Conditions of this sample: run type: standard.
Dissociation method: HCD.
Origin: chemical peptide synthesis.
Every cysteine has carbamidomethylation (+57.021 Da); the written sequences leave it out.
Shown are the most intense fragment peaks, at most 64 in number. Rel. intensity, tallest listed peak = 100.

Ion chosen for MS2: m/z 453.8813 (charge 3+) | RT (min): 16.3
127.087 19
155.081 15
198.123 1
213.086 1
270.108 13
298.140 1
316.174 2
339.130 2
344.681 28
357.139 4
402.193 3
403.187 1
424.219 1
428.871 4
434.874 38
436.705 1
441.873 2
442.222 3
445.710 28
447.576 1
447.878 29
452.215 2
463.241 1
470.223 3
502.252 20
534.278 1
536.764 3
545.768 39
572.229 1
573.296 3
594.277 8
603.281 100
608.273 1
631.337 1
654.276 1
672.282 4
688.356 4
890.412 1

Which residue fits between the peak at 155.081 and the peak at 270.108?
Gap 115.027: aspartate (D), residue mass 115.027.

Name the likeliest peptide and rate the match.
GPDSLSDGPACKR
ID confidence: almost certain

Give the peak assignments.
127.087 → a2
155.081 → b2
213.086 → internal PD
270.108 → b3
316.174 → y5^2
339.130 → b4-H2O
344.681 → y6^2
357.139 → b4
402.193 → y7^2
434.874 → y12^3
436.705 → y8-H2O^2
445.710 → y8^2
447.878 → precursor-H2O^3
452.215 → b5-H2O
463.241 → y3
470.223 → b5
502.252 → y9^2
534.278 → y4
536.764 → y10-H2O^2
545.768 → y10^2
594.277 → y11-H2O^2
603.281 → y11^2
631.337 → y5
654.276 → b7-H2O
672.282 → b7
688.356 → y6
890.412 → y8